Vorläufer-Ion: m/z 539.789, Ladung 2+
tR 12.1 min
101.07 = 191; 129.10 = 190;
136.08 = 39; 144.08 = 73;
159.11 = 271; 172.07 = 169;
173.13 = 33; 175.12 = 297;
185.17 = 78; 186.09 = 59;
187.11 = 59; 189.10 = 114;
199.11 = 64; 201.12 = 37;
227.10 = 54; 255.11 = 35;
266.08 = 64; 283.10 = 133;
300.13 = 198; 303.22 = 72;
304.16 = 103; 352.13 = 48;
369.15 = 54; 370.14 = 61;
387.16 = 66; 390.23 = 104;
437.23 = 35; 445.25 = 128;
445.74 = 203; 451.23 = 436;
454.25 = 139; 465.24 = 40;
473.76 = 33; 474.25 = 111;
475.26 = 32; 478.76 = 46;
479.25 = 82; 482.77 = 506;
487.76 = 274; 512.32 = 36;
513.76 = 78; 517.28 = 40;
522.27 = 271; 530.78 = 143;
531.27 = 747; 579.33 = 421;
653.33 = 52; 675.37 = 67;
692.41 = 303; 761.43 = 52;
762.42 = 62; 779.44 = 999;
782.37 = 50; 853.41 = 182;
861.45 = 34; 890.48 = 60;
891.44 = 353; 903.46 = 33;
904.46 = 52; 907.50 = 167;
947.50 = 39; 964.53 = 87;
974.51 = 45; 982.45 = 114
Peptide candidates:
* NGQSLKFER (confidence 99%)
Modifications: none
Calculated monoisotopic mass: 1077.5567 Da
Intensity explained: 68%
Backbone bonds with an ion: 8 of 8
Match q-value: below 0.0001
Protein: Ribonuclease J (rnj, Q6M173)
Location: 438-446
Interpreted peaks:
779.44: y6
531.27: precursor-NH3²⁺
482.77: y8²⁺
451.23: y3
579.33: y4
692.41: y5
175.12: y1
445.74: y7-NH3²⁺
300.13: b3
101.07: immonium Q
172.07: b2
907.50: y7
530.78: precursor-H2O²⁺
454.25: y7²⁺
283.10: b3-NH3
445.25: y7-H2O²⁺
474.25: y8-NH3²⁺
390.23: y6²⁺
304.16: y2
964.53: y8
144.08: a2
387.16: b4
762.42: y6-NH3
370.14: b4-NH3
890.48: y7-NH3
186.09: internal-GQ
369.15: b4-H2O
904.46: b8
761.43: y6-H2O
947.50: y8-NH3
201.12: internal-SL
173.13: internal-SL-CO
473.76: y8-H2O²⁺

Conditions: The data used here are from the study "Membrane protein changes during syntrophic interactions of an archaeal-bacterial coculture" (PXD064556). Species listed for the study: Nitratidesulfovibrio vulgaris str. Hildenborough and Methanococcus maripaludis S2. Conditions of this sample: material: whole cells; medium: CCMA medium, anaerobic, 37 °C; time: stationary phase. Enzyme: trypsin. Precursors were fragmented using HCD; instrument: Orbitrap Exploris 480.